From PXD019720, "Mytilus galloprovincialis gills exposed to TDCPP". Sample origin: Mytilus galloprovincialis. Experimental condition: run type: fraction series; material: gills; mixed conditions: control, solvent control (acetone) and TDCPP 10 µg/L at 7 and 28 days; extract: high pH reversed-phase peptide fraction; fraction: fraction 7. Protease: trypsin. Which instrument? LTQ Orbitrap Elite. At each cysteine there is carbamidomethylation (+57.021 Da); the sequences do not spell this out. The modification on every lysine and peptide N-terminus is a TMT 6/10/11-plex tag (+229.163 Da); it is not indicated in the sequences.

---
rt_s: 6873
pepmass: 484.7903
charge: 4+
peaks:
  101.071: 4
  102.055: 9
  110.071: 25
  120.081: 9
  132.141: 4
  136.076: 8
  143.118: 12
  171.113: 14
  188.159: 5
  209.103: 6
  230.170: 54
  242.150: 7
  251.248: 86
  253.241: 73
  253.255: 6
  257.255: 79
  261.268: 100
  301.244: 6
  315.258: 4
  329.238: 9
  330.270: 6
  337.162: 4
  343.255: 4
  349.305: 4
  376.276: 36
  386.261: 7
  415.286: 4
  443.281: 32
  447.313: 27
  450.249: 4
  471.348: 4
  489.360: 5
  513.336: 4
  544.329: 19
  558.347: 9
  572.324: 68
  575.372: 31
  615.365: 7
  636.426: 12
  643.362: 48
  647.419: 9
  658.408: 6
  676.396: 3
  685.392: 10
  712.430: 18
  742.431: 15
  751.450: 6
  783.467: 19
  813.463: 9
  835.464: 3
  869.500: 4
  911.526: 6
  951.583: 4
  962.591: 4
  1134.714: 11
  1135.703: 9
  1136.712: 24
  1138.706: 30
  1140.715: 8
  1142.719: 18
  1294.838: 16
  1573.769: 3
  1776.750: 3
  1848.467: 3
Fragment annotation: immonium Q = 101.071, immonium E = 102.055, immonium H = 110.071, cleaved tag = 230.170, internal AVA = 242.150, a1 = 301.244, b1 = 329.238, internal QAH = 337.162, y1 = 376.276, a2 = 415.286, b2 = 443.281, y2 = 447.313, internal LQAH = 450.249, a3 = 544.329, y3-NH3 = 558.347, b3 = 572.324, y3 = 575.372, a4 = 615.365, b4 = 643.362, y4 = 712.430, b5 = 742.431, y5 = 783.467, b6 = 813.463, y6 = 911.526
ID: VNEAVAVLQAHQAK (99%)
Formula: C80[13C]8H148N22[15N]2O24
Theoretical neutral mass: 1935.1307 Da
Backbone bonds with an ion: 12 of 13
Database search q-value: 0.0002
Source protein: Polyadenylate-binding protein (MGAL_10B075193, A0A8B6E1W6)
Protein positions: 529-542
Protein's organism: Mytilus galloprovincialis
Neutral mass: 1935.132 Da